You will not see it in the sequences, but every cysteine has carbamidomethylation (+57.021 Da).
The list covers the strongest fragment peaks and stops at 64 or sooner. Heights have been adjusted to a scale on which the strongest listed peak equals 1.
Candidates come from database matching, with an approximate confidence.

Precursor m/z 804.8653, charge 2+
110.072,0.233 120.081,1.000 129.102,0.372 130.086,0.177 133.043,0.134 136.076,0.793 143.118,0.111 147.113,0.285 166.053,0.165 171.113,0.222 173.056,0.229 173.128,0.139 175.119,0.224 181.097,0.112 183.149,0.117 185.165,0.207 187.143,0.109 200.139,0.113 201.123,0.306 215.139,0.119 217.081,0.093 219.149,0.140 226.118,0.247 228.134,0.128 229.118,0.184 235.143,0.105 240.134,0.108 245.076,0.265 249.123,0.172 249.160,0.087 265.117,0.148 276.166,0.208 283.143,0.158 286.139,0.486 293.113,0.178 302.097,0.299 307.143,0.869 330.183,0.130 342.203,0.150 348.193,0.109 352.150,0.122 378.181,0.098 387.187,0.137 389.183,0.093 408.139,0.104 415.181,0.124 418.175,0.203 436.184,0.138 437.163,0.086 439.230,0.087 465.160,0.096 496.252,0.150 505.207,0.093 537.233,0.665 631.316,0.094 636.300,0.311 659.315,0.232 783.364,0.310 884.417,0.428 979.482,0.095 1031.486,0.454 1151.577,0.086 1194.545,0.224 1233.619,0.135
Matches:
* IGDEYFTFVTECK: near certain
Molecular formula: C73H105N15O24S; Bond coverage: 11 of 12; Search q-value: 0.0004; Measured neutral mass: 1607.716 Da; Stretches of unproven order: I1-G2
Fragment annotation:
- 120.081: immonium F
- 129.102: y1-H2O
- 130.086: y1-NH3
- 133.043: immonium C(cam)
- 136.076: immonium Y
- 143.118: a2
- 147.113: y1
- 171.113: b2
- 173.056: internal GD
- 173.128: internal VT-CO
- 201.123: internal VT
- 217.081: internal DE-CO
- 245.076: internal DE
- 249.123: internal FT
- 265.117: internal EY-CO
- 286.139: b3
- 293.113: internal EY
- 302.097: internal GDE
- 307.143: y2
- 330.183: internal TFV-H2O
- 348.193: internal TFV
- 387.187: a4
- 408.139: internal DEY
- 415.181: b4
- 418.175: y3-H2O
- 436.184: y3
- 465.160: internal GDEY
- 537.233: y4
- 636.300: y5
- 783.364: y6
- 884.417: y7
- 1031.486: y8
- 1194.545: y9

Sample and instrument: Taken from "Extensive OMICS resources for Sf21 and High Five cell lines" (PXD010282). Species listed for the study: Spodoptera frugiperda and Trichoplusia ni. Sample conditions: strain: Sf21; material: cells; extract: tryptic peptides, high pH reversed-phase prefractionated; method: MaxQuant Andromeda peak list, HCD FTMS. The proteins underwent trypsin digestion. Fragment m/z values are singly charged equivalents where a charge could be assigned, and as recorded otherwise.